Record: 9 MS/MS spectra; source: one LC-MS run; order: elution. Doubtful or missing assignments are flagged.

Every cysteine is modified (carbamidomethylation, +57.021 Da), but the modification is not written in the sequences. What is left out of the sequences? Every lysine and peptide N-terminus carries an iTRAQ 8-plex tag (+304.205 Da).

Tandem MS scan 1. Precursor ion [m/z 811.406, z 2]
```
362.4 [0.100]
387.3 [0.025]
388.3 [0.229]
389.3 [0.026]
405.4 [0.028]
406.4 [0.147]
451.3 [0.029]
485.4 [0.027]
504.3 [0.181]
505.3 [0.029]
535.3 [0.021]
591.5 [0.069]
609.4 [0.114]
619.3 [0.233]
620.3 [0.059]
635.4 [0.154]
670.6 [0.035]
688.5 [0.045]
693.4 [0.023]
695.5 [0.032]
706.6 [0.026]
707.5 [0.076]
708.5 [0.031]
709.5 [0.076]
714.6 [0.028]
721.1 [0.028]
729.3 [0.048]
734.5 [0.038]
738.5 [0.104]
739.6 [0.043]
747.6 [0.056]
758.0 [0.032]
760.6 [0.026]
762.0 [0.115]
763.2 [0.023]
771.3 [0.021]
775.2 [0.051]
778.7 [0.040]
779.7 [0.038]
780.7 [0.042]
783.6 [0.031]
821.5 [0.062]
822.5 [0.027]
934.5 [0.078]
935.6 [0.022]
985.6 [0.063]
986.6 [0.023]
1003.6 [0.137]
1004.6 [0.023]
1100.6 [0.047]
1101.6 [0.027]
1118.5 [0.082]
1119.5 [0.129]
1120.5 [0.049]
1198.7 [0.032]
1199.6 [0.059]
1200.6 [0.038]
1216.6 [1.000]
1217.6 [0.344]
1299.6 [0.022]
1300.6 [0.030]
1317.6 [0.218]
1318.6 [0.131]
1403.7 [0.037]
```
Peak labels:
* 406.4 = b1
* 485.4 = b2-H2O
* 504.3 = y4
* 505.3 = y4 iso1
* 619.3 = y5
* 620.3 = y5 iso1
* 688.5 = b4
* 734.5 = y6
* 738.5 = b11^2+
* 783.6 = b5-H2O
* 934.5 = y8
* 935.6 = y8 iso1
* 985.6 = b7-H2O
* 1003.6 = b7
* 1004.6 = b7 iso1
* 1100.6 = b8-H2O
* 1118.5 = b8
* 1119.5 = y10
* 1120.5 = y10 iso1
* 1199.6 = y11-NH3
* 1200.6 = y11-NH3 iso1
* 1216.6 = y11
* 1217.6 = y11 iso1
Likeliest peptide: TPGQLSDN[Deamidated]NSRQ
Probability: 0.98
Modified residues: deamidation on N8 | Molecular formula: C58[13C]7H108N21[15N]O26 | Explained intensity: 56% | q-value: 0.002 | Protein match: Similar to Vacuolar protein sorting 26 homolog (VPS26 protein homolog), isoform CRA_a (Vps26b, M0R4K2) | Measured neutral mass: 1620.797 Da | Stretches of unproven order: G3-Q4, L5-S6, N9-R11

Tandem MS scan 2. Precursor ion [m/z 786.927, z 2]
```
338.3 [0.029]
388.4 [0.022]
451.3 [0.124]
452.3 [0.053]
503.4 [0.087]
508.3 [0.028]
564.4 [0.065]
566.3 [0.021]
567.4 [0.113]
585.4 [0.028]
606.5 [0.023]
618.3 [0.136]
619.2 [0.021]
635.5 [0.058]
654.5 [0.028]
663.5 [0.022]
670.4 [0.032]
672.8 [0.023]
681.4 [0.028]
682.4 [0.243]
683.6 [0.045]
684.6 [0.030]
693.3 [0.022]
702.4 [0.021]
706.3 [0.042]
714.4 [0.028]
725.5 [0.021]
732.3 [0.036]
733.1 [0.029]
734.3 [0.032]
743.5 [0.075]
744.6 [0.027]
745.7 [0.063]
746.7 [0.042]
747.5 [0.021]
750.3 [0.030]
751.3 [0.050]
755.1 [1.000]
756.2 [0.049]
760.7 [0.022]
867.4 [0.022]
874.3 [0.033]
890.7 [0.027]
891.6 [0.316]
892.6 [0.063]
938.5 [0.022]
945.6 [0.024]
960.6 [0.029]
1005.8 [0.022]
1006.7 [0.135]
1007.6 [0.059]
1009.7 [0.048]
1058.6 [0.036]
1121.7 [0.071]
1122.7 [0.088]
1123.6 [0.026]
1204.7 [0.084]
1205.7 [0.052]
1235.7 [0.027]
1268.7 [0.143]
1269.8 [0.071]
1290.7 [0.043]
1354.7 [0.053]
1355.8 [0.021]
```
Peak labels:
* 451.3 = y1
* 564.4 = y2
* 567.4 = b2
* 618.3 = y3-NH3
* 619.2 = y3-NH3 iso1
* 635.5 = y3
* 654.5 = a3
* 682.4 = b3
* 683.6 = b3 iso1
* 867.4 = b5
* 891.6 = y6
* 892.6 = y6 iso1
* 938.5 = b6
* 1006.7 = y7
* 1007.6 = y7 iso1
* 1009.7 = b7
* 1121.7 = y8
* 1122.7 = b8
* 1123.6 = b8 iso1
Likeliest peptide: M[Oxidation]DN[Deamidated]NAAAIK
Probability: 0.85
Runners-up: M[Oxidation]DNN[Deamidated]AAAIK (0.10)
Modified residues: oxidation on M1 and deamidation on N3 | Molecular formula: C52[13C]14H113N17[15N]2O22S | Explained intensity: 38% | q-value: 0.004 | Measured neutral mass: 1571.839 Da | Stretches of unproven order: N4-A5

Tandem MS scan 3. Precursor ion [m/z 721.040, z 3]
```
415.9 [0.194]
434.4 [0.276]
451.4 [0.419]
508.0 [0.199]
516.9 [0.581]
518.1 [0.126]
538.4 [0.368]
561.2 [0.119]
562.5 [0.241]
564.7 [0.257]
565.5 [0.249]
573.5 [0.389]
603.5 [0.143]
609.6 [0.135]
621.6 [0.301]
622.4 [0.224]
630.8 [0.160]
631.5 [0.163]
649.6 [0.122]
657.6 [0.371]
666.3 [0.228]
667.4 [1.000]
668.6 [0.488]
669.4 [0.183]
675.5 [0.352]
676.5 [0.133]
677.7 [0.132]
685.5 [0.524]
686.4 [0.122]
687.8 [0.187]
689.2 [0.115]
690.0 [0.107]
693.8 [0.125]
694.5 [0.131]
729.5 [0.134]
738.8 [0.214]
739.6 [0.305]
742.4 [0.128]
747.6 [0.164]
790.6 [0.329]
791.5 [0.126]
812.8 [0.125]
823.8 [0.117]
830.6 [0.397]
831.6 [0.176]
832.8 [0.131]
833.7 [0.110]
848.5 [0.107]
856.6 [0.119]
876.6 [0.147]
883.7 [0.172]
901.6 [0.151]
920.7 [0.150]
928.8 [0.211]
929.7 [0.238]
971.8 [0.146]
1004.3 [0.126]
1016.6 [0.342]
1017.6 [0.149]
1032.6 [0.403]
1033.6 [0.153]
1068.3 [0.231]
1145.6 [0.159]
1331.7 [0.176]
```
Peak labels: none
Likeliest peptide: none found
Measured neutral mass: 2160.098 Da

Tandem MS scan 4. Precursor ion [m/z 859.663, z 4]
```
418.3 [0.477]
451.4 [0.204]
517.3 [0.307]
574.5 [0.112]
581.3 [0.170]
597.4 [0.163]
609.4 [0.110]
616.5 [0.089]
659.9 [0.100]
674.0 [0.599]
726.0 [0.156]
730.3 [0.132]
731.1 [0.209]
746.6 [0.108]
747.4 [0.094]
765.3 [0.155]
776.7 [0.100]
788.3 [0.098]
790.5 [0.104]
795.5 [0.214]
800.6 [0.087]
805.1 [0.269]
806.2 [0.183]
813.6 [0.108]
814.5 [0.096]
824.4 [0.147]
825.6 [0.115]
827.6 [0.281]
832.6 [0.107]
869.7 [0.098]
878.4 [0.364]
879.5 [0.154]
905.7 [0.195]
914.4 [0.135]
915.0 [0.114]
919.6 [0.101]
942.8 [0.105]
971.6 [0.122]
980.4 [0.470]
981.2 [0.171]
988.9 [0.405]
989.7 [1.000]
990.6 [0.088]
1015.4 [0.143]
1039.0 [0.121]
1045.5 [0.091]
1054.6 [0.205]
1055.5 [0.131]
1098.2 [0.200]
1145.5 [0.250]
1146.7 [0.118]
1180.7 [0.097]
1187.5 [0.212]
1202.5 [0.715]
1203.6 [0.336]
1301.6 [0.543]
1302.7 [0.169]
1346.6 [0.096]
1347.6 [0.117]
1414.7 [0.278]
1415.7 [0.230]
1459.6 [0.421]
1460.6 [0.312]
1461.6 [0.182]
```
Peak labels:
* 451.4 = y1
* 674.0 = b8^2+
* 726.0 = y11^2+
* 765.3 = b4
* 776.7 = y12^2+
* 805.1 = y13^2+
* 869.7 = y14^2+
* 914.4 = b13^2+
* 988.9 = y17^2+
* 1045.5 = y18^2+
* 1054.6 = b6
* 1055.5 = b6 iso1
* 1346.6 = b8
* 1459.6 = b9
* 1460.6 = b9 iso1
Likeliest peptide: AM[Oxidation]QNCEYELPAAEGTPNGEVGAM[Oxidation]DLK
Probability: 0.35
Measured neutral mass: 3434.623 Da

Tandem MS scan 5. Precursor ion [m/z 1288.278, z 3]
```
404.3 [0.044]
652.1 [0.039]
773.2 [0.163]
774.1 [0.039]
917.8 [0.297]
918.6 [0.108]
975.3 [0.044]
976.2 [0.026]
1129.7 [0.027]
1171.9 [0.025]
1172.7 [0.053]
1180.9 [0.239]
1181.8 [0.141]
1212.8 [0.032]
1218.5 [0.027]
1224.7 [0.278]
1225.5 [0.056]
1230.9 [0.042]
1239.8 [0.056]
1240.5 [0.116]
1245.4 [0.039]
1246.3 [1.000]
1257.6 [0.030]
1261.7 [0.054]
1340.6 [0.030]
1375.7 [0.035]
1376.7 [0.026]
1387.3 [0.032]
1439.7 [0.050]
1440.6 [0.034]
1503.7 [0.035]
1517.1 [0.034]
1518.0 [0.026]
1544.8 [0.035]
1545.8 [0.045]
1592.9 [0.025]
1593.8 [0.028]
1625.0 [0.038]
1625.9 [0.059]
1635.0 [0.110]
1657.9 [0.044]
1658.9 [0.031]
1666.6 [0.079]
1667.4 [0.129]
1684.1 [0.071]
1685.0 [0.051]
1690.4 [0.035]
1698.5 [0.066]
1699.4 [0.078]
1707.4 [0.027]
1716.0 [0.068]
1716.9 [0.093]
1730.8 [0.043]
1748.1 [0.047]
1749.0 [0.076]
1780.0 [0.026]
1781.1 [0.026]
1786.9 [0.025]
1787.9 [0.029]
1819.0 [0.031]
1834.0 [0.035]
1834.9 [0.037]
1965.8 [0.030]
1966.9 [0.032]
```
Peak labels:
* 404.3 = b1
* 773.2 = y12^2+
* 917.8 = y15^2+ or y23^3+
* 975.3 = y16^2+
* 1180.9 = y20^2+
* 1503.7 = b10
* 1544.8 = y12
* 1657.9 = b12
* 1658.9 = b12 iso1
* 1834.0 = y15
* 1834.9 = y15 iso1
Likeliest peptide: VMSEM[Oxidation]LTEM[Dioxidation]VPGQEDSSDLELLQELNRTCR
Probability: 0.20
Runners-up: VM[Oxidation]SEMLTEM[Dioxidation]VPGQEDSSDLELLQELNRTCR (0.10); VM[Oxidation]SEM[Dioxidation]LTEMVPGQEDSSDLELLQELNRTCR (0.05)
Measured neutral mass: 3861.812 Da

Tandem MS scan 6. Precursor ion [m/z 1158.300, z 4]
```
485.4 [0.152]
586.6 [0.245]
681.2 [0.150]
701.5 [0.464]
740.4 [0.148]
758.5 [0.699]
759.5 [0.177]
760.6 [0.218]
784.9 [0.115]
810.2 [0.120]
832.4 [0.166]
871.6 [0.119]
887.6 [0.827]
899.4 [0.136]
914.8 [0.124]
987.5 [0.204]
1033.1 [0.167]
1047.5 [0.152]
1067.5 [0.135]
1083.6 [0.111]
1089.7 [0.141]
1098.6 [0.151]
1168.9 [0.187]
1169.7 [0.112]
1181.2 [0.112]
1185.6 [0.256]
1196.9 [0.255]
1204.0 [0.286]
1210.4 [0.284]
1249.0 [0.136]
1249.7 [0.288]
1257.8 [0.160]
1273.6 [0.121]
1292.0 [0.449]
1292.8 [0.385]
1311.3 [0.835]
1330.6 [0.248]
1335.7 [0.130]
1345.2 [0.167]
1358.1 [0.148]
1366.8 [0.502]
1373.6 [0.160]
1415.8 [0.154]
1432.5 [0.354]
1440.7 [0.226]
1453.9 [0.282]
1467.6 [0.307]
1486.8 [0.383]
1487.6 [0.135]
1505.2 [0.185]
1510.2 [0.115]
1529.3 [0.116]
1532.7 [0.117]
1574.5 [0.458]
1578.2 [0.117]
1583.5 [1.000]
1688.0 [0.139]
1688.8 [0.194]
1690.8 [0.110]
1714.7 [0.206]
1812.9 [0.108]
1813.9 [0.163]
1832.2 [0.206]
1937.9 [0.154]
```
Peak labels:
* 701.5 = y6
* 740.4 = y7-H2O
* 758.5 = y7
* 759.5 = y7 iso1
* 887.6 = y8
* 1083.6 = b6
* 1185.6 = y11
* 1330.6 = b20^2+
* 1532.7 = b24^2+
* 1688.0 = b27^2+
* 1812.9 = b13
* 1832.2 = y34^2+
Likeliest peptide: EM[Dioxidation]QENDASMQNVVFDYLHATAFQGTPLAQAVEGPSENVR
Probability: 0.25
Runners-up: EMQENDASM[Dioxidation]QNVVFDYLHATAFQGTPLAQAVEGPSENVR (0.10)
Measured neutral mass: 4629.171 Da

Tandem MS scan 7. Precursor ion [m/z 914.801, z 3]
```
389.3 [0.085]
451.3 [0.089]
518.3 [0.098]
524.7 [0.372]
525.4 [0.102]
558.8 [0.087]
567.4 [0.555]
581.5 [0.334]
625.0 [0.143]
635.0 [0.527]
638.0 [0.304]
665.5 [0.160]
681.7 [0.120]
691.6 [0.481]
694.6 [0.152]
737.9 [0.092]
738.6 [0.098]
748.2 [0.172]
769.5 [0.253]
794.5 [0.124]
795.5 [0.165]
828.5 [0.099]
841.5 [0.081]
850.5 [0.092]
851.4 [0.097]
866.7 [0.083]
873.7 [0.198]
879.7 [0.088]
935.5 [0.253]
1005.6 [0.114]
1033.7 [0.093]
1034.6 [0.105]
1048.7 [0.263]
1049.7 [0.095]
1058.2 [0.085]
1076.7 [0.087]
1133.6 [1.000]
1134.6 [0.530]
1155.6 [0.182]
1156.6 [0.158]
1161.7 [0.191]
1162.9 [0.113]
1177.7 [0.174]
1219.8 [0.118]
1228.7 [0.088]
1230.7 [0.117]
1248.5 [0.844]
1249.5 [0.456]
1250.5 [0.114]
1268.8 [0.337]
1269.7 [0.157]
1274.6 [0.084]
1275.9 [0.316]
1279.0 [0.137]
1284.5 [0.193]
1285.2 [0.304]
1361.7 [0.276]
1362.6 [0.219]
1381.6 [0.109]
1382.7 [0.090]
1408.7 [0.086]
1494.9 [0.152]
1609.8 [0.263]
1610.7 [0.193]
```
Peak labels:
* 389.3 = y3
* 518.3 = y4
* 567.4 = y9^2+
* 625.0 = y10^2+
* 635.0 = b8^2+
* 665.5 = y5
* 681.7 = y11^2+
* 691.6 = b9^2+
* 737.9 = y12^2+
* 748.2 = b10^2+
* 769.5 = b4
* 794.5 = y6 or y13^2+
* 851.4 = y14^2+
* 1133.6 = y9
* 1134.6 = y9 iso1
* 1155.6 = b7
* 1156.6 = b7 iso1
* 1177.7 = b17^2+
* 1248.5 = y10
* 1249.5 = y10 iso1
* 1268.8 = b8
* 1269.7 = b8 iso1
* 1275.9 = b19-H2O^2+
* 1361.7 = y11
* 1362.6 = y11 iso1
* 1381.6 = b9
* 1382.7 = b9 iso1
* 1494.9 = b10
* 1609.8 = b11
* 1610.7 = b11 iso1
Likeliest peptide: ATEYP[Oxidation]CLLILDPQNEFETLR
Probability: 0.70
Measured neutral mass: 2741.381 Da

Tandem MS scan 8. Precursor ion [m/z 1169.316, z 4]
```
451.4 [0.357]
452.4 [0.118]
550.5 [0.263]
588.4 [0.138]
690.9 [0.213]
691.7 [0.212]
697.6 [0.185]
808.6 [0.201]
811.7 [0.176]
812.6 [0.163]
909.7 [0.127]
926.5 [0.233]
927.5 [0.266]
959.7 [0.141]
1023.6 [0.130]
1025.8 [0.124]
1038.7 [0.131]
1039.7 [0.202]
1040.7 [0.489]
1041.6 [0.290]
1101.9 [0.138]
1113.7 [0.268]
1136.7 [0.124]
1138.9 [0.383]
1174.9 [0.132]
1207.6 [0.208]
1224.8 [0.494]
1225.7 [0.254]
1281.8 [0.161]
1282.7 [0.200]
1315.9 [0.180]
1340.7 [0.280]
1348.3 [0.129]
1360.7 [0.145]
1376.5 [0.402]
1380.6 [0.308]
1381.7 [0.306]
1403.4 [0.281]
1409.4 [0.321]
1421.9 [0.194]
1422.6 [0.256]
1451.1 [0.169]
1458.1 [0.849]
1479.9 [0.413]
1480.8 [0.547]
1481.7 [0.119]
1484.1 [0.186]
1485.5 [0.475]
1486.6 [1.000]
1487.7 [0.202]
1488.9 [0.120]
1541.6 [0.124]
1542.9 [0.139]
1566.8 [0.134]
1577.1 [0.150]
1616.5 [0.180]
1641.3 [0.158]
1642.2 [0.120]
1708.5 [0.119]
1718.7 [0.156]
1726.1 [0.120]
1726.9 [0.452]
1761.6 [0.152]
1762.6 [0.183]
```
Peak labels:
* 451.4 = y1
* 452.4 = y1 iso1
* 550.5 = y2
* 588.4 = b3
* 697.6 = y3
* 808.6 = b5
* 811.7 = y4
* 909.7 = b6
* 926.5 = y5
* 1023.6 = y6-NH3
* 1038.7 = b7
* 1040.7 = y6
* 1041.6 = y6 iso1
* 1136.7 = y7-NH3 or b8-NH3
* 1174.9 = y30^3+
* 1224.8 = y8
* 1225.7 = y8 iso1
* 1281.8 = b9
* 1479.9 = b11
* 1484.1 = b24^2+
* 1541.6 = b25^2+
* 1566.8 = b12
* 1577.1 = b26^2+
* 1726.1 = b30^2+
* 1726.9 = b13
* 1761.6 = y30^2+ or b31^2+
Likeliest peptide: GILGYTEDQVVSCDFNSNSH[Oxidation]SSTFDAGAGIALNDNFVK
Probability: 0.55
Measured neutral mass: 4673.235 Da

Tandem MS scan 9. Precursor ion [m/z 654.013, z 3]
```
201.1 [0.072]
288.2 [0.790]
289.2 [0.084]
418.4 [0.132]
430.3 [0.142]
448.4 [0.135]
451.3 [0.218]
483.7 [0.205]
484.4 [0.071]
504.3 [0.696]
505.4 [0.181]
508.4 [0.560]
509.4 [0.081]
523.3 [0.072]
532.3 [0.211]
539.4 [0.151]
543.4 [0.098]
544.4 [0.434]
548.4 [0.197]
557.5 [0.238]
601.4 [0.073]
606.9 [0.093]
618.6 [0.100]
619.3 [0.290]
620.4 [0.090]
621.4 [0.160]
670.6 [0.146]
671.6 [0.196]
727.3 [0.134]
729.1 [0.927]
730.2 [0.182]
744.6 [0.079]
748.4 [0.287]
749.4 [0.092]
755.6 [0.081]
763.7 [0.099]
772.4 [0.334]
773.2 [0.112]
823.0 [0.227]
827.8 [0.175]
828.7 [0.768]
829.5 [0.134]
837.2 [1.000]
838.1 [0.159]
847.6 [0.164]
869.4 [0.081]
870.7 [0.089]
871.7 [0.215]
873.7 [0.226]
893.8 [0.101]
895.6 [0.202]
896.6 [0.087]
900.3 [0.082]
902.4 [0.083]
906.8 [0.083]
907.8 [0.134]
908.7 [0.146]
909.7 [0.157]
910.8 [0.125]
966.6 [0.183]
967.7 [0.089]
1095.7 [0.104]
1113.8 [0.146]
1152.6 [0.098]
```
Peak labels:
* 288.2 = y2
* 418.4 = b1
* 504.3 = y4
* 505.4 = y4 iso1
* 532.3 = b2
* 548.4 = b7-H2O^2+
* 557.5 = b7^2+
* 601.4 = y5-H2O
* 606.9 = b8^2+
* 619.3 = y5
* 620.4 = y5 iso1
* 671.6 = b9^2+
* 729.1 = b10^2+
* 744.6 = b4
* 748.4 = y6
* 749.4 = y6 iso1
* 772.4 = b11^2+ or y13^2+
* 837.2 = b12^2+
* 847.6 = y7
* 893.8 = b13^2+
* 895.6 = b5
* 896.6 = b5 iso1
* 966.6 = b6
* 967.7 = b6 iso1
* 1113.8 = b7
Likeliest peptide: LNLVEAFVEDSELR and a sodium ion in place of a proton (+21.982 Da), position not fixed by the fragments
Probability: 0.90
Protein match: DNA mismatch repair protein Msh2 (Msh2, P54275) | Measured neutral mass: 1959.017 Da

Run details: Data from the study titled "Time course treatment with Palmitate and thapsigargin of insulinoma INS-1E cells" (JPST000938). Origin (species): Rattus rattus. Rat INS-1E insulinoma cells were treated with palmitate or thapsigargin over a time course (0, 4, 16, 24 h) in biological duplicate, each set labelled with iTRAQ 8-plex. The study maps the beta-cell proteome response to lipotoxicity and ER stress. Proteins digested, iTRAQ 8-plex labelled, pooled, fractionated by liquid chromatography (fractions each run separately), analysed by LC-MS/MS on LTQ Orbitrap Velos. Recorded for this sample: material: INS-1E insulinoma cells; strain: INS-1E. The protease used was trypsin. Run on LTQ Orbitrap Velos, fragmented with CID. Low-resolution MS/MS; allow 0.5 m/z on fragment masses.